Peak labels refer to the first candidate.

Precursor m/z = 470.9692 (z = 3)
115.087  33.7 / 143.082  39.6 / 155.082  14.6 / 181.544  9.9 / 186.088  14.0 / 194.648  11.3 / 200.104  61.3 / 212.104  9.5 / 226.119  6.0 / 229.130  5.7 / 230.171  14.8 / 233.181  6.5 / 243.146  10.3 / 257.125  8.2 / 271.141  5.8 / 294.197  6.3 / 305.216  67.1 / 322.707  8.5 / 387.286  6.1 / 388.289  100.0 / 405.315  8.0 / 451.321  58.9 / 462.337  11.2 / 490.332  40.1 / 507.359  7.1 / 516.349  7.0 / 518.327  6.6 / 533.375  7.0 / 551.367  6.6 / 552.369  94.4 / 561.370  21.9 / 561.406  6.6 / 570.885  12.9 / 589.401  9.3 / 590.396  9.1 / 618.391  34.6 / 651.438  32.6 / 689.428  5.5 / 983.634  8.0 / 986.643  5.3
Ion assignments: 451.321 = y(1) +K(+304.21), 552.369 = y(2) +T, 651.438 = y(3) +V, 570.885 = y(5)^2 +GK(+304.21), 143.082 = b(2) +AA, 200.104 = b(3) +G, 271.141 = b(4) +A, 115.087 = a(2), 243.146 = a(4), 186.088 = int GAG, 257.125 = int AGAG, 462.337 = int GK(+304.21)-CO, 490.332 = int GK(+304.21), 561.370 = int AGK(+304.21), 589.401 = int GK(+304.21)V, 618.391 = int GAGK(+304.21), 305.216 = tag ion
Candidates, best first: {"AAGAGK(+304.21)VTK(+304.21)": 0.99}
Chemical formula: C50[13C]14H113N13[15N]4O17
Calculated monoisotopic mass: 1409.8851 Da
Precursor error: +0.4 ppm
Matched intensity: 67%
Measured neutral mass: 1409.886 Da
Stretches of unproven order: G5-K6

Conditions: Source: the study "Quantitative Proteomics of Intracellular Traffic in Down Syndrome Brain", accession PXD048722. Sample origin: Mus musculus. Sample conditions: strain: Ts65Dn x B6C3F1 offspring; material: cerebral cortex synaptic fraction; extract: Triton-insoluble synaptic fraction. Digestion: trypsin. Measurements were performed with Orbitrap Fusion as the instrument.